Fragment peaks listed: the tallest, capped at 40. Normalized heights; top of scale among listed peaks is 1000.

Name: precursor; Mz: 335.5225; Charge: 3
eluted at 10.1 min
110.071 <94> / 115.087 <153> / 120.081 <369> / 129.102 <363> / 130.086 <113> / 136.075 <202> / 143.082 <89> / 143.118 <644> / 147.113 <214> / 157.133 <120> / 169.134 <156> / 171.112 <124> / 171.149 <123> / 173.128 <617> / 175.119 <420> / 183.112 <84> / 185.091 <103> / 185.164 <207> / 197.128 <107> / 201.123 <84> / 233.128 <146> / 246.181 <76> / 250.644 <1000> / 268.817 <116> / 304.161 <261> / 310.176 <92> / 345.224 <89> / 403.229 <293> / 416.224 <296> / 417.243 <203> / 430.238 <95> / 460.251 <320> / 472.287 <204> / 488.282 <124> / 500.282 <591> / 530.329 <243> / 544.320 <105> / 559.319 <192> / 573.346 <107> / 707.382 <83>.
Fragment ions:
| m/z | ion |
|---|---|
| 175.12 | y1 +R |
| 416.22 | y4 +PGS |
| 544.32 | y5 +K |
| 707.38 | y6 +Y |
| 268.82 | y7^3 +P |
| 201.12 | b2 +SI |
| 183.11 | b2-18 |
| 173.13 | a2 |
| 136.08 | imm(Y) |
Candidate: SIPYKPGSR
Assignment confidence: high
Cleavages seen: 5 of 8
Measured neutral mass: 1003.546 Da

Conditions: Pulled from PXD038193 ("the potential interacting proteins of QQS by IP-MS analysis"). Origin (species): Arabidopsis thaliana. Recorded for this sample: material: anthers; time: flower stage 12-15; genotype: QQS overexpression (35S:QQS-Flag); extract: anti-FLAG immunoprecipitation. Peptides were generated by digestion with trypsin. Peptides were fragmented with HCD and the spectra were recorded on LTQ.